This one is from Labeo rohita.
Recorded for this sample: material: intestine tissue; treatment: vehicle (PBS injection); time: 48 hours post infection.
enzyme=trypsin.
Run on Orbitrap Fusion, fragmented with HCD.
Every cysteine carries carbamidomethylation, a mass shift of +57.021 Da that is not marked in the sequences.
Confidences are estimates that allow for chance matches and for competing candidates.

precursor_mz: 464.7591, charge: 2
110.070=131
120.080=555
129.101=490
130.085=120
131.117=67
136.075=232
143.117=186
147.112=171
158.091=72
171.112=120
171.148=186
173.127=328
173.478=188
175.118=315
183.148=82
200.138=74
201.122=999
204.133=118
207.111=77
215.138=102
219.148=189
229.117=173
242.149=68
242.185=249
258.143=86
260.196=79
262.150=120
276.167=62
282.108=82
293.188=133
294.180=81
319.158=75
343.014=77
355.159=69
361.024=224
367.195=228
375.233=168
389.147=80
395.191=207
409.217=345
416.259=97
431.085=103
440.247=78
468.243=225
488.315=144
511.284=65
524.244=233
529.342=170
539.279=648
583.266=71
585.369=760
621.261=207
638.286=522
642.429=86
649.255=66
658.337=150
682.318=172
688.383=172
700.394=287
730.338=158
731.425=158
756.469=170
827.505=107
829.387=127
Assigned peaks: 158.091 = y1-NH3; 175.118 = y1; 201.122 = a2; 229.117 = b2; 276.167 = y2; 293.188 = y5²⁺; 375.233 = y3; 488.315 = y4; 585.369 = y5; 700.394 = y6
Proposed sequence: DIDPIVTR, 0.99
Modified residues: none; Chemical formula: C40H69N11O14; Theoretical neutral mass: 927.5025 Da; Precursor mass error: +1.2 ppm; Explained intensity: 25%; Bonds covered: 6 of 7; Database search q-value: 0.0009; Precursor neutral mass: 927.504 Da